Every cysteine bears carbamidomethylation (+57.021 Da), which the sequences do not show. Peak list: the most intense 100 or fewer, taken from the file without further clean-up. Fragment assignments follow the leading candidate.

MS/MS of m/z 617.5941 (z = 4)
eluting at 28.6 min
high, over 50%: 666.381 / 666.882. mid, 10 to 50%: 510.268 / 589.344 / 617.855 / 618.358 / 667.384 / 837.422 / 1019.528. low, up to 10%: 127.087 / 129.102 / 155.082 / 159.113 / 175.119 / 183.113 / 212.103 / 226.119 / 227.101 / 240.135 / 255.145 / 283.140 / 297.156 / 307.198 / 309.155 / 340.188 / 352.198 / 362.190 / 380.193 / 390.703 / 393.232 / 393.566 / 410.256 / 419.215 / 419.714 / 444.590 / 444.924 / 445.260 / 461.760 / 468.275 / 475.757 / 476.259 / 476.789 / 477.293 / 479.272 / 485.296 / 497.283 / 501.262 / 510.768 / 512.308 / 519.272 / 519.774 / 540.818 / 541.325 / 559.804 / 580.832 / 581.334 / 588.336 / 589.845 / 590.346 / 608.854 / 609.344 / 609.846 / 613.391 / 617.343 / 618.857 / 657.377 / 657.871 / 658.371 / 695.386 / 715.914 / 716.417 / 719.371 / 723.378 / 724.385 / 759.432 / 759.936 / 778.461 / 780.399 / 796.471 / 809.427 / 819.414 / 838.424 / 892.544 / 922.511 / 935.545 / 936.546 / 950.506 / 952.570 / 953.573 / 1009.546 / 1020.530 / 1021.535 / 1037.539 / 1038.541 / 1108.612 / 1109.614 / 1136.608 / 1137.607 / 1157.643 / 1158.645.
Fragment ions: 127.087 int(PG-CO), 155.082 int(PG), 175.119 y_1, 212.103 int(GPG), 226.119 int(PGA), 227.101 int(PE), 283.140 int(GPGA), 307.198 y_5++, 309.155 int(PGPG), 340.188 int(PLE), 362.190 b_7++, 380.193 int(PGPGA), 390.703 b_8++, 393.232 y_11+++, 393.566 y_11+++ iso1, 410.256 b_4, 419.215 b_9++, 419.714 b_9++ iso1, 444.590 y_13+++, 444.924 y_13+++ iso1, 445.260 y_13+++ iso2, 475.757 b_10++, 476.259 b_10++ iso1, 476.789 y_8++, 477.293 y_8++ iso1, 479.272 b_5-H2O, 485.296 y_4, 497.283 b_5, 510.268 b_11-H2O++, 510.768 b_11-H2O++ iso1, 512.308 y_9++, 519.272 b_11++, 519.774 b_11++ iso1, 540.818 y_10++, 541.325 y_10++ iso1, 559.804 b_12-H2O++, 580.832 y_11-NH3++, 581.334 y_11-NH3++ iso1, 589.344 y_11++, 589.845 y_11++ iso1, 590.346 y_11++ iso2, 608.854 y_12-H2O++, 609.344 y_12-NH3++, 609.846 y_12-NH3++ iso1, 613.391 y_5, 657.377 y_13-H2O++, 657.871 y_13-NH3++, 658.371 y_13-NH3++ iso1, 666.381 y_13++, 666.882 y_13++ iso1, 667.384 y_13++ iso2, 695.386 a_7, 715.914 y_14++, 716.417 y_14++ iso1, 723.378 b_7, 724.385 b_7 iso1, 759.432 y_15++, 759.936 y_15++ iso1, 780.399 b_8, 809.427 a_9, 819.414 b_9-H2O, 837.422 b_9, 838.424 b_9 iso1, 922.511 a_10, 935.545 y_8-NH3, 936.546 y_8-NH3 iso1, 950.506 b_10, 952.570 y_8, 953.573 y_8 iso1, 1009.546 a_11, 1019.528 b_11-H2O, 1020.530 b_11-H2O iso1, 1021.535 b_11-H2O iso2, 1037.539 b_11, 1038.541 b_11 iso1, 1108.612 a_12, 1109.614 a_12 iso1, 1136.608 b_12, 1137.607 b_12 iso1
Peptide candidates:
  RPGVSPEGGLSVPGPGAPLEKPGRR (99%)
Modifications: none
Molecular formula: C107H179N35O32
Precursor error: +0.7 ppm
Bonds covered: 15 of 24

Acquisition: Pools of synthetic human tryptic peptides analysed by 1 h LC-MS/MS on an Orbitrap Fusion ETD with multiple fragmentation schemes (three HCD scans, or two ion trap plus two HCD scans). The sample: run type: standard. The technique used to fragment the peptides was HCD. Source: synthetic peptides.